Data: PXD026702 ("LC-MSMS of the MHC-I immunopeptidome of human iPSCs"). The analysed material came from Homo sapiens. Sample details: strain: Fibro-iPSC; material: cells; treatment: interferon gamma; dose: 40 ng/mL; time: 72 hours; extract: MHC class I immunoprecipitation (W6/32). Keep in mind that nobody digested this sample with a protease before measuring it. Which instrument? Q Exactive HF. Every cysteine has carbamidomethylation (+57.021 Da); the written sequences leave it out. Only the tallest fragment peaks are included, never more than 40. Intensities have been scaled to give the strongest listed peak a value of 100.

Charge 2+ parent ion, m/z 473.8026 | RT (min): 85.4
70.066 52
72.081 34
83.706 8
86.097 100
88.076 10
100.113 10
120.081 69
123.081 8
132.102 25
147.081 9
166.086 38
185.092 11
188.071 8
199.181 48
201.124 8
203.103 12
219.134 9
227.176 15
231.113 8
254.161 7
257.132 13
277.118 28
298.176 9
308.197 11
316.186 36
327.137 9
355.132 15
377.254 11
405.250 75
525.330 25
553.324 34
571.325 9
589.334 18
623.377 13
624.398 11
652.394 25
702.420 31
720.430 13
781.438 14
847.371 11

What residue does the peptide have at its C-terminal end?
Leucine or isoleucine, symbol L/I.

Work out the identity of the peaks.
* 132.102 = y1
* 219.134 = y2
* 316.186 = y3
* 623.377 = y6
* 720.430 = y7
* 227.176 = b2
* 201.124 = y2-H2O
* 298.176 = y3-H2O
* 702.420 = y7-H2O
* 199.181 = a2
* 185.092 = PS internal
* 308.197 = LPP internal
* 405.250 = LPPP internal
* 589.334 = PPPLPS internal
* 70.066 = imm. P
* 86.097 = imm. L/I

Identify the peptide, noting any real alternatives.
LLPPPLPSL, probability 99%

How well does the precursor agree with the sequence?
A theoretical m/z of 473.8022 puts the error at +0.8 ppm.

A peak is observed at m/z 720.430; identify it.
At m/z 720.430: y7, corresponding to the last 7 residues (PPPLPSL), charge 1+.

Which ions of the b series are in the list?
b2.

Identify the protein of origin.
Protein SERAC1 (SERAC1, Q96JX3), residues 193 to 201.